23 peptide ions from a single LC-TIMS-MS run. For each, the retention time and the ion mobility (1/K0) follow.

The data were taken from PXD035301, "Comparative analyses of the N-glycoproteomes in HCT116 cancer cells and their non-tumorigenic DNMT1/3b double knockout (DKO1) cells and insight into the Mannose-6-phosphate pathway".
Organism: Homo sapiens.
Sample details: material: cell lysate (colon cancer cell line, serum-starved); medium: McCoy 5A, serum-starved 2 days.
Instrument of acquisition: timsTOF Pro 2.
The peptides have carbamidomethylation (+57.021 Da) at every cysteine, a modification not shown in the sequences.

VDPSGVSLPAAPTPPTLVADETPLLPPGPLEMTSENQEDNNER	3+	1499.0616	96.6	1.243
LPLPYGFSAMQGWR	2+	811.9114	82.9	1.041
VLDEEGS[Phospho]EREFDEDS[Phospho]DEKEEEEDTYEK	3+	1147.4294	44.8	1.039
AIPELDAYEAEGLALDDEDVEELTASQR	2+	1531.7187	93.1	1.412
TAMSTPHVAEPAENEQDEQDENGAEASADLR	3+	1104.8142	42.1	1.035
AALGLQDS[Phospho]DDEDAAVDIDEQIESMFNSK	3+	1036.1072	99.6	1.053
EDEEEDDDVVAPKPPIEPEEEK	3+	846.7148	47.2	0.937
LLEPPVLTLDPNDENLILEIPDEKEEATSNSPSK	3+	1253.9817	94.7	1.137
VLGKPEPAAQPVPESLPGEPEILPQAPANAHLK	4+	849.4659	65.2	1.079
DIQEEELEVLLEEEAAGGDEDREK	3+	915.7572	80.2	1.071
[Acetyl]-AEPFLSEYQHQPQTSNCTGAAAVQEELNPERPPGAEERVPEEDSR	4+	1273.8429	67.8	1.042
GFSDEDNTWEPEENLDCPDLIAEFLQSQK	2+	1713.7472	97.5	1.497
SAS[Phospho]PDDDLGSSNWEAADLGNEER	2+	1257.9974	63.9	1.223
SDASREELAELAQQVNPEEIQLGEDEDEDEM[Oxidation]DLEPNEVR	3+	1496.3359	82.1	1.208
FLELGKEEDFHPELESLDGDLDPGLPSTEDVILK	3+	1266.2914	92.8	1.142
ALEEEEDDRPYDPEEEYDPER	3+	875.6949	45.0	0.894
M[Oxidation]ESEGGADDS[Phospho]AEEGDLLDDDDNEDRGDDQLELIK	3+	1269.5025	71.1	1.095
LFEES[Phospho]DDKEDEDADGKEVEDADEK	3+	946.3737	36.7	0.967
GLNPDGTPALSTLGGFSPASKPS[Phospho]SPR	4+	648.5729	62.4	0.875
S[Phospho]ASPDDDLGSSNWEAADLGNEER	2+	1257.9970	63.9	1.220
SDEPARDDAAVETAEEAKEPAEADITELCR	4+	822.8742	55.6	0.873
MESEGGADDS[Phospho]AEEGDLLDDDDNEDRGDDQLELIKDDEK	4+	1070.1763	65.4	0.937
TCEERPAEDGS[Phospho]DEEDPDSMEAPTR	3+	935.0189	32.6	0.934